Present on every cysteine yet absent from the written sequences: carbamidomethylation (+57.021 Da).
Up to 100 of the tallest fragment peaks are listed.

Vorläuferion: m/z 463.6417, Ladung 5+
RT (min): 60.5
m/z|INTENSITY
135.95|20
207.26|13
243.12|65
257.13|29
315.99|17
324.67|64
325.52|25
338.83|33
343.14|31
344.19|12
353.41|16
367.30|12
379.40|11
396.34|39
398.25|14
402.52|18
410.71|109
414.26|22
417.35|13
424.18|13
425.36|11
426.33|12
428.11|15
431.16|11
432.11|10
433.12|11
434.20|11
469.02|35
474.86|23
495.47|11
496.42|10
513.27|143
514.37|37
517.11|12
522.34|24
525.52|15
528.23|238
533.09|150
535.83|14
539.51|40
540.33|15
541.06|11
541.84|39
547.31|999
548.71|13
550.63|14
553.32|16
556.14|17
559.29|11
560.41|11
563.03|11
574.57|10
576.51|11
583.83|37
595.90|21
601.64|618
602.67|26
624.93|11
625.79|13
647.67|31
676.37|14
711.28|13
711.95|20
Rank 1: DARVAYGCQQAYKMNILKKG, probability 99%
Chemical formula: C100H164N30O29S2 | Calculated mass: 2313.1722 Da | Precursor error: -0.0 ppm | Bond coverage: 5 of 19 | From protein: Pyruvate kinase (pyk1, Q10208) | Species: Schizosaccharomyces pombe | Measured neutral mass: 2313.172 Da
Identified fragments: 647.67 [y11(2+)], 528.23 [y13(3+)], 547.31 [y14(3+)], 601.64 [y15(3+)], 343.14 [b3], 513.27 [b5], 257.13 [b5(2+)], 338.83 [b6(2+)], 414.26 [a4], 135.95 [immonium Y], 514.37 [b5+i]

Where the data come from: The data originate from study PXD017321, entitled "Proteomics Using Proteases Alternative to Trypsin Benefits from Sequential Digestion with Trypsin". Taxonomy: Schizosaccharomyces pombe OY26. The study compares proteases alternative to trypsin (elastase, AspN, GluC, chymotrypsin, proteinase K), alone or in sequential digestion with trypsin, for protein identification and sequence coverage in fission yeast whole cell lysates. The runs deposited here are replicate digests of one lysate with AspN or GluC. Recorded for this sample: strain: oy26; material: whole cell lysate; extract: in-gel digest with AspN. The enzyme used for digestion was Asp-N. Instrument and fragmentation method: LTQ Orbitrap Elite, CID. Fragments were measured at unit resolution, so match them within 0.5 m/z.